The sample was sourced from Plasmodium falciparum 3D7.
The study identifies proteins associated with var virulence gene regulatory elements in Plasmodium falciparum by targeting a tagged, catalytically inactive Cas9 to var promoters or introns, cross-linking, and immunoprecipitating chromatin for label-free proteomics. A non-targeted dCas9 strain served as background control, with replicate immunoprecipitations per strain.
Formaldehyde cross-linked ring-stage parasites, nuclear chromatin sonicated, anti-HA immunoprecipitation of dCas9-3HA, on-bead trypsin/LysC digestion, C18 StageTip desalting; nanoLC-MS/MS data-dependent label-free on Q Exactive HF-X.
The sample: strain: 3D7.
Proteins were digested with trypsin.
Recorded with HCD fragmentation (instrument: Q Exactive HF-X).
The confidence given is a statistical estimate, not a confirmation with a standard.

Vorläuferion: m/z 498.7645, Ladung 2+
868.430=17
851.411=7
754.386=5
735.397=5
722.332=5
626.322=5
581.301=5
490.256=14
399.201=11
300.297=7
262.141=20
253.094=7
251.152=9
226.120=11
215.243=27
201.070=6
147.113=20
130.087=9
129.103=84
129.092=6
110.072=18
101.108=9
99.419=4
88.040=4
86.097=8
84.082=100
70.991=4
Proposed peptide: KNQNLHDK
How sure: 0.99
Next best: none found
Mass error: -0.4 ppm | Matched intensity: 83% | Cleavages seen: 6 of 7 | From protein: FoP domain-containing protein, putative (PF3D7_0519700, C0H4F1) | Location: 132-139 | Organism: Plasmodium falciparum | Precursor neutral mass: 995.514 Da | Order taken from the database: N4-L5
Labelled peaks: 84.082 -> K-NH3 immonium, 129.103 -> y1-H2O+, 147.113 -> y1+, 262.141 -> y2+, 110.072 -> H immonium, 868.430 -> y7+, 490.256 -> parent-NH3++, 226.120 -> b2-NH3+, 399.201 -> y3+, 130.087 -> y1-NH3+, 101.108 -> a1+, 86.097 -> L/I immonium, 851.411 -> y7-NH3+, 754.386 -> y6+, 626.322 -> y5+, 581.301 -> b5-NH3+, 735.397 -> b6+, 88.040 -> D immonium